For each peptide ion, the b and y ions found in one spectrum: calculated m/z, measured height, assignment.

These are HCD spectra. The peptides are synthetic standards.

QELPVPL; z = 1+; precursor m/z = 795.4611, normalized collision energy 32
229.15 999 y2
258.11 260 b2
371.19 410 b3
425.28 70 y4
468.25 90 b4
538.36 40 y5
567.31 80 b5

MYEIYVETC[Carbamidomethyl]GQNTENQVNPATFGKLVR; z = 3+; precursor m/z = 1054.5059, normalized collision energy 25
175.12 245 y1
295.11 367 b2
387.27 112 y3
424.15 999 b3
494.80 163 y9 2+
537.24 245 b4
700.30 173 b5
799.37 133 b6
987.01 326 y18 2+
988.59 163 y9
1029.46 153 b8
1067.03 306 y19 2+
1117.55 387 y20 2+
1182.07 703 y21 2+
1231.61 540 y22 2+
1313.14 571 y23 2+
1369.68 214 y24 2+
1434.20 112 y25 2+

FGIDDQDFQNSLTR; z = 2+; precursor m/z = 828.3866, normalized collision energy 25
175.12 250 y1
205.10 320 b2
276.17 430 y2
318.18 220 b3
389.25 260 y3
433.21 509 b4
476.28 440 y4
548.24 360 b5
554.77 50 y9 2+
590.33 739 y5
612.29 40 y10 2+
669.80 80 y11 2+
676.29 150 b6
718.38 669 y6
726.34 260 y12 2+
754.85 150 y13 2+
791.32 270 b7
865.45 819 y7
938.39 70 b8
980.48 999 y8
1066.45 80 b9
1108.54 549 y9
1180.49 50 b10
1223.57 549 y10
1267.52 30 b11
1338.59 979 y11
1380.61 20 b12
1451.68 50 y12
1481.65 20 b13
1508.70 60 y13

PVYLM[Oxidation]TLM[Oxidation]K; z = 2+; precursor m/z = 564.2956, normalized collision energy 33
147.11 210 y1
197.13 999 b2
294.15 305 y2
360.19 326 b3
384.70 21 y6 2+
407.23 105 y3
466.24 21 y7 2+
473.28 84 b4
508.28 179 y4
620.31 137 b5
655.32 200 y5
721.36 84 b6
768.40 231 y6
834.44 11 b7
931.46 579 y7
1030.53 137 y8

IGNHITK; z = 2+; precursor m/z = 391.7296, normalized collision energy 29
147.11 310 y1
171.11 110 b2
248.16 230 y2
285.16 10 b3
306.68 50 y5 2+
335.19 220 y6 2+
361.24 90 y3
422.21 460 b4
498.30 100 y4
535.30 80 b5
612.35 130 y5
636.35 50 b6
669.37 999 y6

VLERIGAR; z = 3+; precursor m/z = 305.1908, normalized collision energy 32
175.12 460 y1
213.16 20 b2
246.16 40 y2
286.68 290 y5 2+
303.18 430 y3
342.20 90 b3
351.21 400 y6 2+
407.75 999 y7 2+
416.26 470 y4

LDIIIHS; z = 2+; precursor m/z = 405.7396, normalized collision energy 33
229.12 330 b2
243.11 60 y2
342.20 50 b3
356.19 999 y3
469.28 180 y4
582.36 130 y5
697.39 270 y6

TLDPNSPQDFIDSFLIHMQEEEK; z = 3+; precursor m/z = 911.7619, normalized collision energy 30
147.11 160 y1
215.14 529 b2
276.16 170 y2
330.17 480 b3
405.20 100 y3
465.70 200 y7 2+
522.24 50 y8 2+
534.24 130 y4
541.26 30 b5
578.79 30 y9 2+
628.29 150 b6
662.30 250 y5
695.84 180 y11 2+
753.35 140 y12 2+
793.34 410 y6
809.89 50 y13 2+
883.43 220 y14 2+
930.40 899 y7
940.94 150 y15 2+
1004.97 120 y16 2+
1036.49 40 b18 2+
1043.48 420 y8
1053.50 999 y17 2+
1097.01 290 y18 2+
1154.03 50 y19 2+
1156.57 220 y9
1202.56 390 y20 2+
1260.07 40 y21 2+
1303.64 100 y10
1390.67 260 y11
1505.69 270 y12
1618.78 100 y13